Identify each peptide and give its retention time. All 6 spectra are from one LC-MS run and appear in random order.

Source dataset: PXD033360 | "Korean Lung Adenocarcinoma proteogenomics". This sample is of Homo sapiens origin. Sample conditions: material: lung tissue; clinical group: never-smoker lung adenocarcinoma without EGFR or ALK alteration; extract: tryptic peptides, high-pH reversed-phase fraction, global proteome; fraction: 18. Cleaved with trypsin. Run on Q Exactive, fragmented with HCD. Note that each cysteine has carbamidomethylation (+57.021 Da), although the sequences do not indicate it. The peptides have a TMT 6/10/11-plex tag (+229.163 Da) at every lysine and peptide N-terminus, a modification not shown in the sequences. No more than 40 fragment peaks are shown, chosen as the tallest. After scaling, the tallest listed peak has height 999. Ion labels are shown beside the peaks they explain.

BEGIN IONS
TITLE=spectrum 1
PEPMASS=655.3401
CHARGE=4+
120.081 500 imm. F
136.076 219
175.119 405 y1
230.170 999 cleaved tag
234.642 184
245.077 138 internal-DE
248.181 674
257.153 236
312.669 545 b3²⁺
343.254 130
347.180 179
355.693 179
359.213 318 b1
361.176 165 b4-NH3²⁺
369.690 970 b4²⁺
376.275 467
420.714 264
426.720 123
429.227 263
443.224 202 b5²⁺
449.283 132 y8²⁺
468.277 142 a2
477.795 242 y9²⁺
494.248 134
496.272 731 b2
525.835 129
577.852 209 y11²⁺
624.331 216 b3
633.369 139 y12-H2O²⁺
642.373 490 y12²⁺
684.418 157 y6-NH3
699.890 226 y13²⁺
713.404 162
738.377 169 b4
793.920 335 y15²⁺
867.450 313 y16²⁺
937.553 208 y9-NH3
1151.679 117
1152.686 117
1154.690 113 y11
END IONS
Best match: EHQNFFGMDESLGPVAVSLRR (confidence 0.99)
tR = 152.2 min

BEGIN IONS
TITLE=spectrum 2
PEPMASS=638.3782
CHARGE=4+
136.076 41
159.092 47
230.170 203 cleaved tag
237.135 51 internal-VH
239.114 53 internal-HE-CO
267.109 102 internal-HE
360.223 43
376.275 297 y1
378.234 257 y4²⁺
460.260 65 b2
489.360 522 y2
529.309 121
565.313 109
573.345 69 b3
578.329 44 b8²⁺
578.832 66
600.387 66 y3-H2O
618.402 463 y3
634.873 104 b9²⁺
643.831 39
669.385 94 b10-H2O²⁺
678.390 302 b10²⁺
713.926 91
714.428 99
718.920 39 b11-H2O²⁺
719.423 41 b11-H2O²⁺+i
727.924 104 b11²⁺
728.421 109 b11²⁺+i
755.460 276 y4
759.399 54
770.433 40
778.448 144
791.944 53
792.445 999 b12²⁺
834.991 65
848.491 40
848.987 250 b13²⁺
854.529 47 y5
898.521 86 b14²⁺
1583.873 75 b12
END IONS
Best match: TELPRDTLLSVEIVHELK (confidence 0.99)
tR = 160.2 min

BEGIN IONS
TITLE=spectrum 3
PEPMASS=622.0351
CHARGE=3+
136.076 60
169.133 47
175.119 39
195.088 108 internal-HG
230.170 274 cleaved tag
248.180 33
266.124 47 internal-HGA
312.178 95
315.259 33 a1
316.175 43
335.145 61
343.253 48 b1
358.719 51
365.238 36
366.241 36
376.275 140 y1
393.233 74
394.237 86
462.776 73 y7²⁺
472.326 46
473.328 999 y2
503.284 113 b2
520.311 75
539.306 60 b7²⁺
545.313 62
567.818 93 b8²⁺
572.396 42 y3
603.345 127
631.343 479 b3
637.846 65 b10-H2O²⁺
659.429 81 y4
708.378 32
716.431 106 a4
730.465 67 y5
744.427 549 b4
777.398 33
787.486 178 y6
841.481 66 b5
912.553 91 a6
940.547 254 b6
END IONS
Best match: LCQIPVHGASVPK (confidence 0.99)
tR = 126.3 min

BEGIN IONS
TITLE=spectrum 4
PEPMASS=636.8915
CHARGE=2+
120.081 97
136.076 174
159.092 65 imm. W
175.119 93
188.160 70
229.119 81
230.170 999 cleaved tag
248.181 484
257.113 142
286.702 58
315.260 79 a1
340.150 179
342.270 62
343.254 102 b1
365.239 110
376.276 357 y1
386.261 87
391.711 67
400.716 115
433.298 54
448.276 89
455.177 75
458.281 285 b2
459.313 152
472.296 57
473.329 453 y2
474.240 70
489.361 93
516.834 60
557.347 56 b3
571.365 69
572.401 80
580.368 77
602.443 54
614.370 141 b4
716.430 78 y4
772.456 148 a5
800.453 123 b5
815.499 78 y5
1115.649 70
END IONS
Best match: LDVGWPK (confidence 0.99)
tR = 156.0 min

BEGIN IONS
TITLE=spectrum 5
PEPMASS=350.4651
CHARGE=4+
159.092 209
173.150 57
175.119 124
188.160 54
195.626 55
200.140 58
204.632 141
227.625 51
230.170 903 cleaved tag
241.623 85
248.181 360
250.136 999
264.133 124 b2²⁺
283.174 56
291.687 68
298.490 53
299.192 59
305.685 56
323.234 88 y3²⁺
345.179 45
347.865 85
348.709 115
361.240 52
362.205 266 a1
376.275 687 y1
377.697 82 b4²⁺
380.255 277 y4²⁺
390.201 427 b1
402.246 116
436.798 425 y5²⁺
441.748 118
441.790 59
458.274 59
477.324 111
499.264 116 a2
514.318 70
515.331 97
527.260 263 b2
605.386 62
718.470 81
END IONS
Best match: CHLNLRK (confidence 0.99)
tR = 89.6 min

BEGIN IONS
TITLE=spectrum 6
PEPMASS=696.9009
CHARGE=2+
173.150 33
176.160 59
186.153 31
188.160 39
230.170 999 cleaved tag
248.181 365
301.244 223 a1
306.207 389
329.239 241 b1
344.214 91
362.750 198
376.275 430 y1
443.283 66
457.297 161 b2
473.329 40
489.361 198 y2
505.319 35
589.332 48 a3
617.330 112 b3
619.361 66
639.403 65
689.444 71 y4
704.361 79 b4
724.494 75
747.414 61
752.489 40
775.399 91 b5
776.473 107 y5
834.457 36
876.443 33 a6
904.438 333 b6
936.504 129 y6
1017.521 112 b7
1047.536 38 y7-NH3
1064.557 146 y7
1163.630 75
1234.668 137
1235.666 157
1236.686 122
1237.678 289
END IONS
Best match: VQCSAELK (confidence 0.99)
tR = 111.1 min